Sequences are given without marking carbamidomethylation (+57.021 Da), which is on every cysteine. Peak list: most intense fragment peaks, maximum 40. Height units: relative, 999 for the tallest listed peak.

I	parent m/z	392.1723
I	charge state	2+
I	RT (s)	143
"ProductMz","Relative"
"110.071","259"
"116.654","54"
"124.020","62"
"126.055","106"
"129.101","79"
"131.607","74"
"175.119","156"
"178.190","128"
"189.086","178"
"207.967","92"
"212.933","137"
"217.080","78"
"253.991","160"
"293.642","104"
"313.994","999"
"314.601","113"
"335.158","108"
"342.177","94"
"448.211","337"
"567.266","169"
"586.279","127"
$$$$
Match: SEAAM(+15.99)MK (0.30) / SEAAMM(+15.99)K (0.30)
Localization is not certain.
Neutral mass: 782.330 Da
Annotated peaks, assuming the first: 129.101 (y1-H2O), 189.086 (a2), 217.080 (b2), 567.266 (y5)

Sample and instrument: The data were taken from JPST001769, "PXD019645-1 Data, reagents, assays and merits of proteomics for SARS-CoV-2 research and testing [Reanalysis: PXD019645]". Protease used: trypsin. MS instrument: Orbitrap Fusion Lumos.